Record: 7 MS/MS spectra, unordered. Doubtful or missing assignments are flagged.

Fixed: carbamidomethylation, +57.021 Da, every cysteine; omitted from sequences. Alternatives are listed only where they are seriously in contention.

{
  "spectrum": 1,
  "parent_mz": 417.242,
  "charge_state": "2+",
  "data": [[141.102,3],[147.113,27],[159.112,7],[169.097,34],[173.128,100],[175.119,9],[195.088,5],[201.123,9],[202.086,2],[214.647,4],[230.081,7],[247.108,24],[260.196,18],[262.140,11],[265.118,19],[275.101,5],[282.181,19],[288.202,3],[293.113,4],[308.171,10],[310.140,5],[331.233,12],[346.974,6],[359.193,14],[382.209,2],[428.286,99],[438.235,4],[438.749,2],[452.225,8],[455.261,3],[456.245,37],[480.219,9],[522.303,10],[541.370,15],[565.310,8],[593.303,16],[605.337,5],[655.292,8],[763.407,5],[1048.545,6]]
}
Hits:
  EYLPAIK (highly likely, 90%)
Explained peaks:
428.286 → y4
147.113 → y1
282.181 → int. LPA
265.118 → a2
260.196 → y2
541.370 → y5
331.233 → y3
275.101 → b2-H2O
214.647 → y4²⁺
293.113 → b2

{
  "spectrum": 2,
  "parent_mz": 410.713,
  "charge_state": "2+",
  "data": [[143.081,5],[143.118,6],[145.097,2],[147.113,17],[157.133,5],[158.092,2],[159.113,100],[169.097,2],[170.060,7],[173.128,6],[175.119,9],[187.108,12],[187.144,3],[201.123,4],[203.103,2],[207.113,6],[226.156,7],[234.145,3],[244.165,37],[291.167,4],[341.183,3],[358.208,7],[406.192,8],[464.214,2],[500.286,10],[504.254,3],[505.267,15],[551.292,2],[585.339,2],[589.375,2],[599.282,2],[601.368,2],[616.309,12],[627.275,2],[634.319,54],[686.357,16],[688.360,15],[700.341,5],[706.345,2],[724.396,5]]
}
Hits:
  SVEFNPK (highly likely, 90%)
Explained peaks:
159.113 → a2
634.319 → y5
244.165 → y2
147.113 → y1
616.309 → y5-H2O
187.108 → b2
358.208 → y3
226.156 → y2-H2O
341.183 → y3-NH3
169.097 → b2-H2O

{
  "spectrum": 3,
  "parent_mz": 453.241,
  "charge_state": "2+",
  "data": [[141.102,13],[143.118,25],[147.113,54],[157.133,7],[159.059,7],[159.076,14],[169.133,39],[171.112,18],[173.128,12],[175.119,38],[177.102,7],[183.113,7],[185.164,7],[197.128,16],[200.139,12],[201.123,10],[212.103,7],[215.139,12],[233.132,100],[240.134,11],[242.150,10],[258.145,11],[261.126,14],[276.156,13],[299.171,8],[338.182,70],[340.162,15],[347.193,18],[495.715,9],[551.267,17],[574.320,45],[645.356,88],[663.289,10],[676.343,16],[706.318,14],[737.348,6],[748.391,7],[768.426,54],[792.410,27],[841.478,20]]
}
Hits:
  M[Oxidation]IAGGLAEK (highly likely, 85%)
  none of these (less likely, 15%)
Explained peaks:
233.132 → a2
645.356 → y7
147.113 → y1
574.320 → y6
347.193 → y3
197.128 → b2-CH4SO
261.126 → b2
276.156 → y2
258.145 → y2-H2O
242.150 → int. IAG
299.171 → int. IAGG

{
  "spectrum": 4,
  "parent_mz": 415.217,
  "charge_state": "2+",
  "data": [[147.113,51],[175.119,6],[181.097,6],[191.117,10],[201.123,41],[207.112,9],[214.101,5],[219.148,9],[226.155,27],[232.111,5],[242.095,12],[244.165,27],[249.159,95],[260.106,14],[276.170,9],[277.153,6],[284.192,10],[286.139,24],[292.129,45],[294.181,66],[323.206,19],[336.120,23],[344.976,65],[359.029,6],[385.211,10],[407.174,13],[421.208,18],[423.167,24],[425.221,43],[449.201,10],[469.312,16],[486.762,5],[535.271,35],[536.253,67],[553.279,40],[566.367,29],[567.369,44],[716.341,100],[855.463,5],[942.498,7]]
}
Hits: none found

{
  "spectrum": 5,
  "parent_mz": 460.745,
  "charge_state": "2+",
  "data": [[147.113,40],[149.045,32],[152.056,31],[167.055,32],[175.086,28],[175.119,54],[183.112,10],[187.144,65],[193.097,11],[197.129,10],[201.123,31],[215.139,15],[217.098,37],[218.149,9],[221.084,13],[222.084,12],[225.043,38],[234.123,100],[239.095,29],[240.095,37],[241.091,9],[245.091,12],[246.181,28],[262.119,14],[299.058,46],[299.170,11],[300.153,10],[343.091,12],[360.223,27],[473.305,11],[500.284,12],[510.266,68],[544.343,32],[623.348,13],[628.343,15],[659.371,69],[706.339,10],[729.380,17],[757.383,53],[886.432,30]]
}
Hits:
  NFDALNVK (almost certain, 98%)
Explained peaks:
234.123 → a2
659.371 → y6
147.113 → y1
544.343 → y5
246.181 → y2
360.223 → y3
262.119 → b2
245.091 → b2-NH3
473.305 → y4
299.170 → int. ALN
300.153 → int. DAL

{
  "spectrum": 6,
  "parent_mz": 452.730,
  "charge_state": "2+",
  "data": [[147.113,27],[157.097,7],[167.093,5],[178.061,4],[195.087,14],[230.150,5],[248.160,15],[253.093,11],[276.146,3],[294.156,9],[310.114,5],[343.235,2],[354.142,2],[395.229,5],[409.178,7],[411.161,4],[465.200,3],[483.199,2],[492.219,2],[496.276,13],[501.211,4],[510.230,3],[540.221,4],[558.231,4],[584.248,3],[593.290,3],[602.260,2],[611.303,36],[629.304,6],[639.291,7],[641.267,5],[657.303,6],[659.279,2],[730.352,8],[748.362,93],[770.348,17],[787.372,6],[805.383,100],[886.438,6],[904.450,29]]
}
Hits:
  DHEKFTK (about even, 50%)
  none of these (about even, 50%)
Explained peaks:
904.450 → precursor
147.113 → y1
248.160 → y2
253.093 → b2
639.291 → b5-H2O
657.303 → b5
629.304 → a5
395.229 → y3
230.150 → y2-H2O
510.230 → b4
354.142 → a3
492.219 → b4-H2O

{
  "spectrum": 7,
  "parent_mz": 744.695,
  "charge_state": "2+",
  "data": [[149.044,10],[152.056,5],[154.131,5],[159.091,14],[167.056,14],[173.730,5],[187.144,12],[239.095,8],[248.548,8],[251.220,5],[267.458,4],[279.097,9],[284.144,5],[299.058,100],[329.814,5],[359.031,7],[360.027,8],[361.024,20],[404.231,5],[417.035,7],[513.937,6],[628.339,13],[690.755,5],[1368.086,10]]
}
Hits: unidentified

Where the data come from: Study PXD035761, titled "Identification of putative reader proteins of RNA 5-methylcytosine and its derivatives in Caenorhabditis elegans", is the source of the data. Sampled organism(s): Caenorhabditis elegans. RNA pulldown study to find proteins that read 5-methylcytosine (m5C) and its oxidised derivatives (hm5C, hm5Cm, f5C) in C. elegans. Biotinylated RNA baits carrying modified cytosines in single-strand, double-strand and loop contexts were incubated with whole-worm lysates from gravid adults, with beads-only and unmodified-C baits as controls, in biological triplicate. The proteins underwent trypsin digestion. Recorded on Q Exactive. Note that fragments of known charge are reported as if singly charged.